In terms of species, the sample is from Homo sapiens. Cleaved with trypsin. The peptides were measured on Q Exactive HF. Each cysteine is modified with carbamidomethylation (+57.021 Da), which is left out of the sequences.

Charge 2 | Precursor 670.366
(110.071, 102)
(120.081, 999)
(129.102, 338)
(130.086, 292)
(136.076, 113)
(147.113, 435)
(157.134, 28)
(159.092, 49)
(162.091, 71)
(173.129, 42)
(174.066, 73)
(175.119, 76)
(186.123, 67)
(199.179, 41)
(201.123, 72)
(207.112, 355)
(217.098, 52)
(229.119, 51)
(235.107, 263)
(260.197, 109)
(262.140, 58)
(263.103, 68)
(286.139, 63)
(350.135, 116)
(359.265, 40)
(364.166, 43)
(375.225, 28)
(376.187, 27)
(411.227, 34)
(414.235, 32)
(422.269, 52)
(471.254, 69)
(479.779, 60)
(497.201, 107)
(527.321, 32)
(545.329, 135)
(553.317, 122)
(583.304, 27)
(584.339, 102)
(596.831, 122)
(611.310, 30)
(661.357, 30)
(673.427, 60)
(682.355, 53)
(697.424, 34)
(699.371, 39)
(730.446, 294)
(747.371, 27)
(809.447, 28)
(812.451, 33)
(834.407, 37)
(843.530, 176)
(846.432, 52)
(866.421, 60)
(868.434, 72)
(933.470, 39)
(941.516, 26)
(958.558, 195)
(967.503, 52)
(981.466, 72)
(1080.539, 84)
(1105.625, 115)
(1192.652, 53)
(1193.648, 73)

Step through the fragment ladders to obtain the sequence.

The neutral mass is 1338.717 Da for the 2+ precursor at m/z 670.366.

y series | from C-terminus | start H2O + H+ (19.018):
y1 147.113: +128.095 = K
y2 260.197: +113.084 = L/I
y3 359.265: +99.068 = V
y? 545.329: +186.064 = a gap that could be W, or A + D, or E + G
y? 673.427: +128.098 = K
y? 730.446: +57.019 = G
y? 843.530: +113.084 = L/I
y? 958.558: +115.028 = D
y? 1105.625: +147.067 = F
y? 1192.652: +87.027 = S
From the final y ion to the whole peptide (MH+): 147.07 = F

b fragments, read from the N-terminus, starting with one proton (1.007):
b2 235.107: +234.100 = a gap that could be A + Y, or F + S, or H + P
b4 497.201: +262.094 = a gap that could be D + F, or M + M
b? 981.466: +484.265 = a gap that this step does not resolve
b? 1080.539: +99.073 = V
Delta mass, final b ion to full peptide (MH+ minus water): 241.18 = a gap that could be K + L/I

Together the steps give FSFDLGK[186.064 Da]VLK, with each open stretch written as its mass. Each L may be isoleucine.

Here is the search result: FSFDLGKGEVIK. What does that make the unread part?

GE weighs 186.064, for the gap of 186.064.
Calculated mass 1338.718 Da; observed 1338.717 Da.

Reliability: high, 99%
Peak identities:
m/z 120.081: Imm-F
m/z 147.113: y1
m/z 207.112: a2
m/z 129.102: y1-H2O
m/z 730.446: y7
m/z 130.086: y1-NH3
m/z 235.107: b2
m/z 958.558: y9
m/z 843.530: y8
m/z 545.329: y5
m/z 553.317: y10++
m/z 596.831: y11++
m/z 350.135: internal-SFD
m/z 1105.625: y10
m/z 260.197: y2
m/z 497.201: b4
m/z 1080.539: b10
m/z 1193.648: y11 13C
m/z 981.466: b9
m/z 201.123: internal-DL-CO
m/z 263.103: internal-FD
m/z 186.123: internal-GK
m/z 286.139: internal-DLG
m/z 673.427: y6
m/z 479.779: y9++
m/z 1192.652: y11
m/z 422.269: y8++
m/z 217.098: b2-H2O
m/z 229.119: internal-DL
m/z 364.166: b3-H2O
m/z 359.265: y3
m/z 834.407: b8-H2O
m/z 527.321: y5-H2O
m/z 414.235: internal-DLGK
m/z 661.357: parent-H2O++
m/z 376.187: internal-FDL